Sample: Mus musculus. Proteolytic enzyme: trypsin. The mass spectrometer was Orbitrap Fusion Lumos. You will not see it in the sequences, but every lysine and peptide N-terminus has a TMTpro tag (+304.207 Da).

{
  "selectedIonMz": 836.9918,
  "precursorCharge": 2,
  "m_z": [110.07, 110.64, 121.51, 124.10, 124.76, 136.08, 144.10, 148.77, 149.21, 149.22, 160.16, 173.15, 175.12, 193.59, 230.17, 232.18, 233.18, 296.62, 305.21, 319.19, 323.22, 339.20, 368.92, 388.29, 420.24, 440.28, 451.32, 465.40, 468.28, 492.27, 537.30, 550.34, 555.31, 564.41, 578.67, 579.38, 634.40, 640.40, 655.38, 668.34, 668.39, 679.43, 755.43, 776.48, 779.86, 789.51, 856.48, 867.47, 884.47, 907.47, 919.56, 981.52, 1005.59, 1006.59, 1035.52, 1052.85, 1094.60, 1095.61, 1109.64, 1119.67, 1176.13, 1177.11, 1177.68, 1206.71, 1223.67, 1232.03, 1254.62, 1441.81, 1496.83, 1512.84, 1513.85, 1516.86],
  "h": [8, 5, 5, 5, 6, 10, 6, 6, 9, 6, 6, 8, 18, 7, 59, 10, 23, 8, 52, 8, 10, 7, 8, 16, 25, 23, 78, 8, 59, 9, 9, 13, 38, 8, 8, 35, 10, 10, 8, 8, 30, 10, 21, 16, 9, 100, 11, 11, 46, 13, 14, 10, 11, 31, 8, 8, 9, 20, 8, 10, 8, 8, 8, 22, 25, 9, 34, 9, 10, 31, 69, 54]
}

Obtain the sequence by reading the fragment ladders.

The 2+ precursor ion, m/z 836.9918, has neutral mass 1671.969 Da.

y series, read from the C-terminus, beginning at water plus a proton (19.018):
y1 451.32: +432.30 = K(+304.21)
y2 579.38: +128.06 = Q
y4 789.51: +210.13 = a gap that fits L/I + P (order open)
y6 1005.59: +216.08 = a gap that fits C + L/I, or D + T, or E + S (order open)
Subtracting the last y ion from MH+: 667.39 = unidentified residues

b ladder (N-terminus first), start = proton (1.007):
b1 468.28: +467.27 = Y with the terminal +304.21
b2 555.31: +87.03 = S
b3 668.39: +113.08 = L/I
b4 755.43: +87.04 = S
b5 884.47: +129.04 = E
b6 981.52: +97.05 = P
b7 1094.60: +113.08 = L/I
Remaining mass between the last b ion and MH+ - H2O: 560.37 = a gap that fits K(+304.21) + Q (order open)

The matching peptide is YSLSEPLQK; 1671.969 Da is its calculated mass. The mass differences alone cannot distinguish L from I.

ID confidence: secure, 99%
Assigned peaks: 136.08: imm Y; 305.21: intact tag; 339.20: internal-PLQ; 440.28: a(1); 451.32: y(1); 468.28: b(1); 537.30: b(2)-H2O; 555.31: b(2); 579.38: y(2); 640.40: a(3); 668.39: b(3); 755.43: b(4); 789.51: y(4); 856.48: a(5); 884.47: b(5); 981.52: b(6); 1005.59: y(6); 1094.60: b(7)